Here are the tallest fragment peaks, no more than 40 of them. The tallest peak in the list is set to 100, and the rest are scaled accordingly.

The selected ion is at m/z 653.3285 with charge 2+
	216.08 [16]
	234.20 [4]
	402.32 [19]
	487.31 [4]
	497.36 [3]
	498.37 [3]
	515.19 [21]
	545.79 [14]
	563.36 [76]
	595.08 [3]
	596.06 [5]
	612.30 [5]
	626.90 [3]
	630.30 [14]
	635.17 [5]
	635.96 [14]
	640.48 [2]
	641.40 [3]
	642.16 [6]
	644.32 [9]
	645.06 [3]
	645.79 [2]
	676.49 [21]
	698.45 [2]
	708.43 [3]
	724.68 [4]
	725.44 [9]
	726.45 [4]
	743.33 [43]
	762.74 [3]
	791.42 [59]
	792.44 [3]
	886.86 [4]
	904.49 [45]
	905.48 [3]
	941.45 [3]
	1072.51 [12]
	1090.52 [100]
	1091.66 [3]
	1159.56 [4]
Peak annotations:
m/z 234.20: y2
m/z 563.36: y5
m/z 676.49: y6
m/z 791.42: y7
m/z 904.49: y8
m/z 1090.52: y9
m/z 545.79: y9++
m/z 216.08: b2
m/z 402.32: b3
m/z 515.19: b4
m/z 630.30: b5
m/z 743.33: b6
m/z 941.45: b8
m/z 1072.51: b9
m/z 1159.56: b10
m/z 497.36: b4-H2O
m/z 498.37: b4-NH3
m/z 612.30: b5-H2O
m/z 725.44: b6-H2O
m/z 487.31: a4
m/z 644.32: parent-H2O++
m/z 792.44: y7 13C
m/z 905.48: y8 13C
m/z 1091.66: y9 13C
Sequence: SQWLDIPTMSK, probability 99%
Elemental formula: C58H92N14O18S
Calculated mass: 1304.6435 Da
Error: -0.8 ppm
Intensity explained: 88%
Taxon: Magallana gigas
Precursor neutral mass: 1304.642 Da
Residues the ladder does not order: S1-Q2, P7-T8

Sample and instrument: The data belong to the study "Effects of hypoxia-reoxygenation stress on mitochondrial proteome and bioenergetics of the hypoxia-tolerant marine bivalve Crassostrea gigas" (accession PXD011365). Sampled organism(s): Magallana gigas. Sample details: material: gill mitochondria. The protease here was trypsin. Fragment ions were generated by CID. The fragment scans are low resolution (about ±0.5 m/z).